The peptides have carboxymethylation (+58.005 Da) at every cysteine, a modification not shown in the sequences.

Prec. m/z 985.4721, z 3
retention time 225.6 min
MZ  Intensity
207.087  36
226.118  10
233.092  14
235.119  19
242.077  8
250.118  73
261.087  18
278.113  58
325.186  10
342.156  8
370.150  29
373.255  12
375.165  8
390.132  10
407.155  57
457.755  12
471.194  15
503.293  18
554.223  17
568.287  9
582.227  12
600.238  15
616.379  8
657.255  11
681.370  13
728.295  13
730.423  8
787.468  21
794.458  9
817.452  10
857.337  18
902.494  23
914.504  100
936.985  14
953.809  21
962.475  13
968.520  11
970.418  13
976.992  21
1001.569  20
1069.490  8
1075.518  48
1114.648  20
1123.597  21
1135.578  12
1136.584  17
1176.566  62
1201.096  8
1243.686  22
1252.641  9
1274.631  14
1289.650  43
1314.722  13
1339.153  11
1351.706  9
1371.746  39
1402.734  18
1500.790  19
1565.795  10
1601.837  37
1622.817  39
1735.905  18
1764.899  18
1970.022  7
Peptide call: NYEFMWNPHLGYILTCPSNLGTGLR, almost certain
Calculated monoisotopic mass: 2953.3891 Da
Precursor error: +1.8 ppm
Explained intensity: 57%
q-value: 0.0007
Fragment ions:
503.293  y5
616.379  y6 +L
730.423  y7 +N
817.452  y8 +S
914.504  y9 +P
457.755  y9++
1075.518  y10 +C
1176.566  y11 +T
1289.650  y12 +L
1402.734  y13 +I
1565.795  y14 +Y
1622.817  y15 +G
1735.905  y16 +L
936.985  y17++ +H
1970.022  y18 +P
1135.578  y20++ +WN
1201.096  y21++ +M
1274.631  y22++ +F
1339.153  y23++ +E
278.113  b2 +NY
407.155  b3 +E
554.223  b4 +F
976.992  y18-NH3++
261.087  b2-NH3
390.132  b3-NH3
250.118  a2
235.119  internal-PH
568.287  internal-PHLGY
681.370  internal-PHLGYI

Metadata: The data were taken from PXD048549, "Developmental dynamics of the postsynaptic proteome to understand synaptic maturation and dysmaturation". Species listed for the study: Callithrix jacchus and Mus musculus. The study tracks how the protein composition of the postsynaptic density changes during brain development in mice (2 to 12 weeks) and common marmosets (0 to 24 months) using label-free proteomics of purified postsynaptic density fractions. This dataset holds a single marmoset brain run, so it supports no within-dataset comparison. Sample details: health: normal; time: adult; extract: postsynaptic density fraction. Enzymatic digestion was performed using trypsin. Spectra from Q Exactive HF-X, fragmentation method HCD.